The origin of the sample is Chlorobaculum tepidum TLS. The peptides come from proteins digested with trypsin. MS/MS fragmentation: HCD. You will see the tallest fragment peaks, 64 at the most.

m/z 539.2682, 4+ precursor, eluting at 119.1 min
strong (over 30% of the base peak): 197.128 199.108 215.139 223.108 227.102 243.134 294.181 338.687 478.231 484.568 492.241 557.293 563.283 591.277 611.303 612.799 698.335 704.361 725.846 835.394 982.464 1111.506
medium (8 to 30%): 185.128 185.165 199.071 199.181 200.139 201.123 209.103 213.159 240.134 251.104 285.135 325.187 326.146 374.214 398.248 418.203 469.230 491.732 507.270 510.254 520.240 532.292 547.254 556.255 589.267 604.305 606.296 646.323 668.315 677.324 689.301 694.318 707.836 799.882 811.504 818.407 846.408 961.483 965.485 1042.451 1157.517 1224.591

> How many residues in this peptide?
Length: 18 residues.

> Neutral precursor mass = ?
Neutral mass = 4 × (m/z − 1.00728) = 2153.044 Da.

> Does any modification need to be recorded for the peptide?
No modification to report.

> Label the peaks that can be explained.
294.181 y2 +FK, 510.254 y4 +SE, 611.303 y5 +T, 698.335 y6 +S, 835.394 y7 +H, 418.203 y7²⁺, 982.464 y8 +F, 491.732 y8²⁺, 1111.506 y9 +E, 556.255 y9²⁺, 1224.591 y10 +I, 612.799 y10²⁺, 677.324 y11²⁺ +E, 725.846 y12²⁺ +P, 185.128 b2 +IA, 557.293 b5 +KED, 704.361 b6 +F, 492.241 y4-H2O, 547.254 y9-H2O²⁺, 668.315 y11-H2O²⁺, 199.108 internal PE-CO, 200.139 internal AK, 215.139 internal EI-CO, 227.102 internal PE, 243.134 internal EI, 285.135 internal FH, 326.146 internal HST, 469.230 internal PEIE, 520.240 internal KEDF

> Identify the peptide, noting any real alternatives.
1. IAKEDFPEIEFHSTSEFK: fairly confident

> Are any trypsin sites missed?
1 missed, following K3.